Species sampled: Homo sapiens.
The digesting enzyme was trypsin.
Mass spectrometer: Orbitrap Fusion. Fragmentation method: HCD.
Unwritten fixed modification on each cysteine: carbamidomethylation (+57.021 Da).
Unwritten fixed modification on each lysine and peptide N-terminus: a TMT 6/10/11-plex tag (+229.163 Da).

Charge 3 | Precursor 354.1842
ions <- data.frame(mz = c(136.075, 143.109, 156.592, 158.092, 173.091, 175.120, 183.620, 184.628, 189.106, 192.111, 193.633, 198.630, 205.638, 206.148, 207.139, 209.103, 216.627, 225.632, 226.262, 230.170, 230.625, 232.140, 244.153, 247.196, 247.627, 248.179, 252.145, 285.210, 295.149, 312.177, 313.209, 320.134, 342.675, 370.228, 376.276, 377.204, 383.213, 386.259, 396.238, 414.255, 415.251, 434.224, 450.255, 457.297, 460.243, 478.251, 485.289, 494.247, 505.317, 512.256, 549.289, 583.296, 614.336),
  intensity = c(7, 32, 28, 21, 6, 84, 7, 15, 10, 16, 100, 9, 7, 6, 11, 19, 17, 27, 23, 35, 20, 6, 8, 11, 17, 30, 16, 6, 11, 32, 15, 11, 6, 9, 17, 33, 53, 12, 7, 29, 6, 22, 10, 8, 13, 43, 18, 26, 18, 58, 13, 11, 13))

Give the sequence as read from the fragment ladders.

The precursor m/z of 354.1842 at charge 3+ translates to a neutral mass of 1059.531 Da.

The y ions, taken from the C-terminus, build up from water plus a proton (19.018):
y1 175.120: +156.102 = R
y2 312.177: +137.057 = H
y3 383.213: +71.036 = A
y4 512.256: +129.043 = E
y5 583.296: +71.040 = A
Delta (MH+ - last y): 477.24 = possibly M(+15.99) + T, after taking off the terminal +229.16 (order not shown)

b series | from N-terminus | start H+ (1.007):
b1 377.204: +376.197 = M(+15.99) with the terminal +229.16
b2 478.251: +101.047 = T
b3 549.289: +71.038 = A

M[+15.9949]TAEAHR matches; calculated mass 1059.533 Da.

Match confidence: 99%
Peak annotations: 175.120 = y1, 512.256 = y4, 383.213 = y3, 478.251 = b2, 230.170 = cleaved tag, 377.204 = b1, 312.177 = y2, 414.255 = b2-64, 156.592 = y2(2+), 494.247 = y4-18, 158.092 = y1-17, 209.103 = AH internal, 485.289 = b3-64, 247.627 = y4-18(2+), 192.111 = y3(2+), 460.243 = b2-18, 614.336 = b4-64, 549.289 = b3, 295.149 = y2-17, 583.296 = y5, 450.255 = a2, 173.091 = TA internal, 342.675 = y6(2+)